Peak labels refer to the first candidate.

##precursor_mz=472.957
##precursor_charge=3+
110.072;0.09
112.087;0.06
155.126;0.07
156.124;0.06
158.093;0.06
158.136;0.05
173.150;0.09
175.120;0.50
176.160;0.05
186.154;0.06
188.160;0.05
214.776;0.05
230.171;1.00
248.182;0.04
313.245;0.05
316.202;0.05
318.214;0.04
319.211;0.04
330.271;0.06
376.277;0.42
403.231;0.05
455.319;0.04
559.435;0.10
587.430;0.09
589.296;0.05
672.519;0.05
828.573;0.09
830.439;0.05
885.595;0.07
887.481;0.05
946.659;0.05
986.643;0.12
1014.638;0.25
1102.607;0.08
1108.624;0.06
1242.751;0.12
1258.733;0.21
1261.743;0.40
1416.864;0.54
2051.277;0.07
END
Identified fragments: immonium R-17 (112.087); y1-17 (158.093); y1 (175.120); tag ion (230.171); y3 (403.231); a1 (559.435); b1 (587.430); y5 (589.296); a2 (672.519); b3 (828.573); y7 (830.439); b4 (885.595); a5 (986.643); b5 (1014.638); b7 (1242.751); precursor (1416.864)
Suggested sequence: [TMT6plex]-K[TMT6plex]LQGEIDR
Probability correct: 98%
Competing matches: none found
PTMs: a TMT 6/10/11-plex tag on the N-terminus and a TMT 6/10/11-plex tag on K1 | Chemical formula: C56[13C]8H111N15[15N]2O18 | Share of listed intensity explained: 59% | Bonds covered: 5 of 7

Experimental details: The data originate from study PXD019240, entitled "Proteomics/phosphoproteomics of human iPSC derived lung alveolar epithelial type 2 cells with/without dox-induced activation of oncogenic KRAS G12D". Biological source: Homo sapiens. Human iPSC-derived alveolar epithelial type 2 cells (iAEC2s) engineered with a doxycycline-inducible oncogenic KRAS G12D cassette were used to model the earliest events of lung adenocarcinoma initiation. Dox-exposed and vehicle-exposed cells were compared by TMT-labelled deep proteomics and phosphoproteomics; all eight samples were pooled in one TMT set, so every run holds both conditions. Conditions of this sample: strain: iPSC line with NKX2-1 GFP and SFTPC tdTomato reporters; material: iPSC-derived alveolar epithelial type 2 cells; genotype: doxycycline-inducible KRAS G12D in AAVS1; extract: whole proteome; tmt mix: doxycycline vs vehicle. Enzyme: trypsin. The instrument used was Q Exactive HF-X. Note that fragments of known charge are reported as if singly charged.